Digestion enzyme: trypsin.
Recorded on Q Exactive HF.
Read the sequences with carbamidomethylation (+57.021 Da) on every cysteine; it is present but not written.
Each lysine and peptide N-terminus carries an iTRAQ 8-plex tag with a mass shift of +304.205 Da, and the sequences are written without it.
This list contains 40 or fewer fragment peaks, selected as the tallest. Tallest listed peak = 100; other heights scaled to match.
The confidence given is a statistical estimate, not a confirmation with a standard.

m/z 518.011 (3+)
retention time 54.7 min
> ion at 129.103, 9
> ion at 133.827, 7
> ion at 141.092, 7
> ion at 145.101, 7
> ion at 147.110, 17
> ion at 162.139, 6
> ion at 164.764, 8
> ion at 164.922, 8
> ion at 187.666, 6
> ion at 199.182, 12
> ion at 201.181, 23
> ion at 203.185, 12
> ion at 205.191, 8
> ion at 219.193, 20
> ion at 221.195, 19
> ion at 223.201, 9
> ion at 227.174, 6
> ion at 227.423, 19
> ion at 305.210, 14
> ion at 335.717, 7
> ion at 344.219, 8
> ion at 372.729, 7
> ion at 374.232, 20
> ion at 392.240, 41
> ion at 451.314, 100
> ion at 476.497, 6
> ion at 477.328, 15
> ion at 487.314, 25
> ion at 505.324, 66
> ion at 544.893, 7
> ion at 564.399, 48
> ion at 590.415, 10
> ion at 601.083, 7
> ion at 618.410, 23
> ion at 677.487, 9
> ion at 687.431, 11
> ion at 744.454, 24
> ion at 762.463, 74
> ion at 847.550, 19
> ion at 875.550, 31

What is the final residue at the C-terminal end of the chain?
Lysine (K)

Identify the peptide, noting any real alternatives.
SLLSGLLIK 0.99

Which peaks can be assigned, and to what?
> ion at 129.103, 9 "?"
> ion at 133.827, 7 "?"
> ion at 141.092, 7 "?"
> ion at 145.101, 7 "?"
> ion at 147.110, 17 "?"
> ion at 162.139, 6 "?"
> ion at 164.764, 8 "?"
> ion at 164.922, 8 "?"
> ion at 187.666, 6 "?"
> ion at 199.182, 12 "internal LL-CO"
> ion at 201.181, 23 "?"
> ion at 203.185, 12 "?"
> ion at 205.191, 8 "?"
> ion at 219.193, 20 "?"
> ion at 221.195, 19 "?"
> ion at 223.201, 9 "?"
> ion at 227.174, 6 "internal LL"
> ion at 227.423, 19 "?"
> ion at 305.210, 14 "intact tag"
> ion at 335.717, 7 "?"
> ion at 344.219, 8 "?"
> ion at 372.729, 7 "?"
> ion at 374.232, 20 "?"
> ion at 392.240, 41 "b1"
> ion at 451.314, 100 "y1"
> ion at 476.497, 6 "?"
> ion at 477.328, 15 "a2"
> ion at 487.314, 25 "b2-H2O"
> ion at 505.324, 66 "b2"
> ion at 544.893, 7 "?"
> ion at 564.399, 48 "y2"
> ion at 590.415, 10 "a3"
> ion at 601.083, 7 "?"
> ion at 618.410, 23 "b3"
> ion at 677.487, 9 "y3"
> ion at 687.431, 11 "b4-H2O"
> ion at 744.454, 24 "b5-H2O"
> ion at 762.463, 74 "b5"
> ion at 847.550, 19 "a6"
> ion at 875.550, 31 "b6"

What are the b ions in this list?
b1, b2, b3, b5 and b6.

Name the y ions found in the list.
y1, y2 and y3.

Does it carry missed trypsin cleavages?
The peptide contains none.

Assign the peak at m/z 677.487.
The identity of the m/z 677.487 peak is y3: the last 3 residues (LIK), charge 1+.